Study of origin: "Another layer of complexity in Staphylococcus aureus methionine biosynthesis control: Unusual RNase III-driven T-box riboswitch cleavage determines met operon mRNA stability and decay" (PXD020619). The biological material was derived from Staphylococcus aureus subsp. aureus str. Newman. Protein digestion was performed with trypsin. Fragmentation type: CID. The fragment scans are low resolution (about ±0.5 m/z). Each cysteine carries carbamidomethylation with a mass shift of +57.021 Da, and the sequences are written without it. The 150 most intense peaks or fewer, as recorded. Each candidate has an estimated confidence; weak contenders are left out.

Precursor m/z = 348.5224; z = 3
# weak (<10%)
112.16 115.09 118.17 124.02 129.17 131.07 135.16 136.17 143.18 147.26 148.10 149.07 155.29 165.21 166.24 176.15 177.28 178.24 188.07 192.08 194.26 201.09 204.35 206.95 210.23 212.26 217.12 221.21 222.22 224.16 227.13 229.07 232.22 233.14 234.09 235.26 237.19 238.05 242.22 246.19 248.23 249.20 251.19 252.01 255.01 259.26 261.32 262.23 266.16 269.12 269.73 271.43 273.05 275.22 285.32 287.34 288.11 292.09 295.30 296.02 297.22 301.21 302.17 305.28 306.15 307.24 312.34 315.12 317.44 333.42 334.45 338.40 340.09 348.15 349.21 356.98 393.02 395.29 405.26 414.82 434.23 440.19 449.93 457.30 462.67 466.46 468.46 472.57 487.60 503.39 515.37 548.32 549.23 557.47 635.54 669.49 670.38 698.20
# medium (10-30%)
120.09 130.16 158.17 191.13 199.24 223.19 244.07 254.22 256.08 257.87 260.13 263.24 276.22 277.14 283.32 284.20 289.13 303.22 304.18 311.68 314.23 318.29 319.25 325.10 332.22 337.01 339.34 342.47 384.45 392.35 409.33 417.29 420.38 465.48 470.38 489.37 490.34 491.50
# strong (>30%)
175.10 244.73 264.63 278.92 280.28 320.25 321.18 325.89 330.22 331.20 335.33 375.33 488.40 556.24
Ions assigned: 147.26 -> y1 +K, 260.13 -> y2 +L, 375.33 -> y3 +D, 488.40 -> y4 +L, 244.73 -> y4++, 635.54 -> y5 +F, 318.29 -> y5++, 409.33 -> b4, 556.24 -> b5 +F, 278.92 -> b5++, 669.49 -> b6 +L, 335.33 -> b6++, 120.09 -> F immonium, 489.37 -> y4 isotope, 670.38 -> b6 isotope
Candidate peptides:
* GHDVFLDLK: fairly high, 85%
Modified residues: none
Molecular formula: C48H74N12O14
Matched intensity: 24%
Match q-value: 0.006
Protein's organism: Staphylococcus aureus
Observed mass: 1042.545 Da
Order not fixed by the main ion series: G1-V4